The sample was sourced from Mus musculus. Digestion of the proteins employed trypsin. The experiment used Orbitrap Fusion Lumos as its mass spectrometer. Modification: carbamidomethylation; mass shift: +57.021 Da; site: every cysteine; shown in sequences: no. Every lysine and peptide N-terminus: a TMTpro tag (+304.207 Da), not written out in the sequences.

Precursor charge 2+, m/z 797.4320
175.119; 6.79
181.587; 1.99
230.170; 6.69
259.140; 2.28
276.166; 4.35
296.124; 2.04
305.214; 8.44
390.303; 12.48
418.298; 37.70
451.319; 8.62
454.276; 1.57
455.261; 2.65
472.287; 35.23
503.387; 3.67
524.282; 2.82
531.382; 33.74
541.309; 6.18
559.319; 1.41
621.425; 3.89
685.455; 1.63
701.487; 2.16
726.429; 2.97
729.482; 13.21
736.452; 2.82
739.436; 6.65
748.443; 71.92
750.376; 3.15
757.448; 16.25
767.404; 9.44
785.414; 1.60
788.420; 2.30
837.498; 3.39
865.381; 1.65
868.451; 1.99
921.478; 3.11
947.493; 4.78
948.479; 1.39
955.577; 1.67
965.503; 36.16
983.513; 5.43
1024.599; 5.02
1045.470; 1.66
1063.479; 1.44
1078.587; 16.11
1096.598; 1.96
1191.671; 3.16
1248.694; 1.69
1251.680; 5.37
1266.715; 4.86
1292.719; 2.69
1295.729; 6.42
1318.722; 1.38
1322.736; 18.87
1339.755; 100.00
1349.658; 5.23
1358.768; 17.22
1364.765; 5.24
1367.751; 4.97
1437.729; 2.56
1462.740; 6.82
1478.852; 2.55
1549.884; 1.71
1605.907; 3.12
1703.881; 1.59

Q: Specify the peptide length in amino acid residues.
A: It contains 11 residues.

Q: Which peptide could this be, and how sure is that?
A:
1) LLPTPES(+79.97)PVTR, 0.99

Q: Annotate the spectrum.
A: 175.119: y1 +R; 276.166: y2 +T; 472.287: y4 +PV; 865.381: y7 +PES(+79.97); 1063.479: y9 +PT; 418.298: b1 +L; 531.382: b2 +L; 729.482: b4 +PT; 955.577: b6 +PE; 259.140: y2-NH3; 454.276: y4-H2O; 455.261: y4-NH3; 541.309: y5-H3PO4; 767.404: y7-H3PO4; 868.451: y8-H3PO4; 965.503: y9-H3PO4; 1045.470: y9-H2O; 1078.587: y10-H3PO4; 1024.599: b7-H3PO4; 390.303: a1; 503.387: a2; 701.487: a4; 748.443: precursor-H3PO4²⁺; 788.420: precursor-H2O²⁺; 305.214: cleaved tag

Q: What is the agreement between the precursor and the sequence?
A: The calculated m/z equals 797.4323; accordingly, the error equals -0.3 ppm.